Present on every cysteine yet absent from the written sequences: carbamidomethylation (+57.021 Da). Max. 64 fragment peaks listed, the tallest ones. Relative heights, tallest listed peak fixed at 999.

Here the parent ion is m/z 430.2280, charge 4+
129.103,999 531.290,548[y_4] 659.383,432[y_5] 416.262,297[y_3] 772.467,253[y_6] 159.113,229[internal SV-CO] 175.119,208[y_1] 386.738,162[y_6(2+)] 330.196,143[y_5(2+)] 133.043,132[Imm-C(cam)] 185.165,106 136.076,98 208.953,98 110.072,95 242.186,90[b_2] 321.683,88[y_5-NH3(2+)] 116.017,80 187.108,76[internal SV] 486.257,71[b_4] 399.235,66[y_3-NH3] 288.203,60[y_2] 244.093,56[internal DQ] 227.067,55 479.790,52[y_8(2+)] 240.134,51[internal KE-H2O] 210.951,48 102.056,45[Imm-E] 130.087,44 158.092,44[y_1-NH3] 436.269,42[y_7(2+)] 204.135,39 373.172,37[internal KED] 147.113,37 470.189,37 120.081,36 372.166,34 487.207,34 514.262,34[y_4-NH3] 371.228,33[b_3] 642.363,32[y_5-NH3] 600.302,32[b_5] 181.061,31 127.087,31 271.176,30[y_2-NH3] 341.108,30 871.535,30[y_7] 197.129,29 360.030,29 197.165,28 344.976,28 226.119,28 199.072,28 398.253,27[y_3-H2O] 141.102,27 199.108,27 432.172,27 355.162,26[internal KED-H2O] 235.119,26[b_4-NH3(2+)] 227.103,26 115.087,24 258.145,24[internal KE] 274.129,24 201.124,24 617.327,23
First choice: LKEDNCSVLKDQLR
How sure: secure, 98%
Calculated mass: 1716.8829 Da
Protein: Golgin subfamily B member 1 (GOLGB1, Q14789)
Position in protein: 2228-2241
Organism: Homo sapiens
Precursor neutral mass: 1716.883 Da
Order not shown by the fragments: L1-K2

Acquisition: Organism(s): Homo sapiens. Cell fractionation into secreted, cytoplasmic and nuclear proteins; bottom-up digestion; data-dependent LC-MS/MS on a Q Exactive Orbitrap; MaxQuant identification and label-free quantification. The sample: strain: primary human umbilical vein endothelial cells (HUVEC); material: cells; extract: nuclear protein fraction; treatment: untreated control; method: Q Exactive, data-dependent label-free. Protein cleavage by trypsin. Precursors were fragmented using HCD.